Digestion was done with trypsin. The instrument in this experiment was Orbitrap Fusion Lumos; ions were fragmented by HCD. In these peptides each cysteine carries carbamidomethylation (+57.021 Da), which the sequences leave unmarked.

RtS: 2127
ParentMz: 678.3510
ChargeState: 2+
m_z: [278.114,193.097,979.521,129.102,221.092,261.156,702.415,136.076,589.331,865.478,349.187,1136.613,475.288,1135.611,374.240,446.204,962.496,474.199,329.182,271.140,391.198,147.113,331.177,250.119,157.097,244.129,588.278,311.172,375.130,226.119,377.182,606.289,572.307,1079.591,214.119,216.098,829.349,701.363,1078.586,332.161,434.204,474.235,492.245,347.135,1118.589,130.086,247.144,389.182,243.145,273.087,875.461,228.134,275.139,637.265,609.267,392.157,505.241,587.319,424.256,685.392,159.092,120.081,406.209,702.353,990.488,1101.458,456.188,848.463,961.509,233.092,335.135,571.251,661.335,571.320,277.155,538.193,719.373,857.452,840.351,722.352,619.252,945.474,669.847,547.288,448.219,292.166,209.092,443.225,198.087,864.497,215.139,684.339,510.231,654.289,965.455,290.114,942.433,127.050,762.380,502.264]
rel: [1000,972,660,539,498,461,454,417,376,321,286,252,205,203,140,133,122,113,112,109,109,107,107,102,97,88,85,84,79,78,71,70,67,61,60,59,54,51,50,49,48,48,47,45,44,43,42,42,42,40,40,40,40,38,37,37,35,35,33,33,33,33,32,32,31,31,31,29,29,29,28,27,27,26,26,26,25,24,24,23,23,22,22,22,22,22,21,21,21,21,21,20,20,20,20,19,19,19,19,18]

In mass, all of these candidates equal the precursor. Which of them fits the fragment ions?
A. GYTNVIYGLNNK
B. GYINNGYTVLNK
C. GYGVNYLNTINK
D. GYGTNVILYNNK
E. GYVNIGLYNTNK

C - GYGVNYLNTINK.

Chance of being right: 99%
Marked peaks: 147.113 [y1]; 261.156 [y2]; 374.240 [y3]; 475.288 [y4]; 589.331 [y5]; 702.415 [y6]; 865.478 [y7]; 979.521 [y8]; 1078.586 [y9]; 1135.611 [y10]; 221.092 [b2]; 278.114 [b3]; 377.182 [b4]; 654.289 [b6]; 129.102 [y1-H2O]; 130.086 [y1-NH3]; 243.145 [y2-H2O]; 244.129 [y2-NH3]; 571.320 [y5-H2O]; 572.307 [y5-NH3]; 685.392 [y6-NH3]; 961.509 [y8-H2O]; 962.496 [y8-NH3]; 1118.589 [y10-NH3]; 474.199 [b5-NH3]; 637.265 [b6-NH3]; 193.097 [a2]; 250.119 [a3]; 349.187 [a4]; 157.097 [int(GV)]; 198.087 [int(NT-H2O)]; 214.119 [int(VN)]; 215.139 [int(TI)]; 216.098 [int(NT)]; 228.134 [int(LN)]; 271.140 [int(GVN)]; 277.155 [int(YL)]; 311.172 [int(LNT-H2O)]; 329.182 [int(LNT)]; 391.198 [int(NYL)]; 434.204 [int(YGVN)]; 443.225 [int(NTIN)]; 492.245 [int(YLNT)]; 505.241 [int(NYLN)]; 136.076 [imm. Y]; 1079.591 [y9+i]; 1136.613 [y10+i]